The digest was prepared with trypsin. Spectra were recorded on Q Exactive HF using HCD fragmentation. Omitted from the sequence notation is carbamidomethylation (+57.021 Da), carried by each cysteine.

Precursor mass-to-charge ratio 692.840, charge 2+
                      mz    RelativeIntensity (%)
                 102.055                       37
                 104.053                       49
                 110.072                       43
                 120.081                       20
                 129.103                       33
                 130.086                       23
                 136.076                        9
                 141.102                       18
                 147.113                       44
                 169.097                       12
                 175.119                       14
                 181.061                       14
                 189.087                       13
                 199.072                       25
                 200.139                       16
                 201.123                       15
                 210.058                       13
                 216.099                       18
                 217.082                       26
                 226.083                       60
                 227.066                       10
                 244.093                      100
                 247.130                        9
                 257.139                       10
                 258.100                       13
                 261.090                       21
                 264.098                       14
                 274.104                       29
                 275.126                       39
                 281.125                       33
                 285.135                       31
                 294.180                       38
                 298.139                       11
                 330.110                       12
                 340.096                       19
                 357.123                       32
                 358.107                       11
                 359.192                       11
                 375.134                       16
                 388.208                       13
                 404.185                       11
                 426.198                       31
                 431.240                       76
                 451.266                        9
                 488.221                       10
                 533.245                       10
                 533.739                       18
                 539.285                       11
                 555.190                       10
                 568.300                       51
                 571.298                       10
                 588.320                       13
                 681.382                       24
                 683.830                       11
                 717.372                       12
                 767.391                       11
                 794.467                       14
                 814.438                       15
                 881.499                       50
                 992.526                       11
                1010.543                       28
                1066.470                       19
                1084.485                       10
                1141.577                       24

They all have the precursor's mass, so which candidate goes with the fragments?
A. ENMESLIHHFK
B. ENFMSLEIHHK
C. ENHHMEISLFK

Answer: A

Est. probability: 99%
Fragment assignments: 244.093 b2, 431.240 y3, 226.083 b2-H2O, 568.300 y4, 881.499 y7, 104.053 Imm-M, 147.113 y1, 110.072 Imm-H, 275.126 int(HH), 294.180 y2, 102.055 a1, 129.103 y1-H2O, 357.123 b3-H2O, 285.135 int(HF), 1010.543 y8, 217.082 int(ES), 199.072 int(ES-H2O), 1141.577 y9, 681.382 y5, 130.086 y1-NH3, 261.090 int(ME), 120.081 Imm-F, 216.099 a2, 375.134 b3, 201.123 int(SL), 794.467 y6, 189.087 int(ES-CO), 388.208 int(IHH), 683.830 precursor-H2O²⁺, 358.107 b3-NH3, 992.526 y8-H2O, 227.066 b2-NH3, 257.139 int(HF-CO), 571.298 y9²⁺, 247.130 int(HH-CO), 451.266 int(SLIH)